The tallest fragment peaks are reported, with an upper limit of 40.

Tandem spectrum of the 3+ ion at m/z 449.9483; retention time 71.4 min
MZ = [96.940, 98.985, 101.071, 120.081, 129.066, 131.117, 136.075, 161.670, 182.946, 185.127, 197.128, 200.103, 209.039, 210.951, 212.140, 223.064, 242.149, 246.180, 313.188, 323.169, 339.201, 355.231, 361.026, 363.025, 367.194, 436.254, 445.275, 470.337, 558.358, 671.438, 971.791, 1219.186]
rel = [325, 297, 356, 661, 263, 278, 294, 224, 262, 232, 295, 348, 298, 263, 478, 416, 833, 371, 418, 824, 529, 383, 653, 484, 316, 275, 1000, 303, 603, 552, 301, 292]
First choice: LQIPPQLIAQVK, 99%
Modified residues: none
Molecular formula: C63H110N16O16
Bonds covered: 6 of 11
Taxon: Nitrospira moscoviensis
Order not fixed by the main ion series: L1-Q2, P4-Q6, A9-Q10, V11-K12
Peak annotations:
  445.275 y4
  242.149 b2
  323.169 internal PPQ
  558.358 y5
  671.438 y6
  339.201 internal QIP
  313.188 internal IAQ
  355.231 b3
  246.180 y2
  101.071 immonium Q
  436.254 internal QIPP

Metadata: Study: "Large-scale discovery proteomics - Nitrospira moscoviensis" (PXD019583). The analysed material came from Nitrospira moscoviensis. Conditions of this sample: run type: fraction series; strain: M-1; genome: NZ_CP011801.1; material: cells; medium: NOB mineral salts medium with nitrite; setting: membrane bioreactor, steady state; extract: soluble protein fraction, high pH reversed-phase fractionated; fraction: high pH fraction 7. Proteins were proteolysed with trypsin. Note that the instrument was Q Exactive.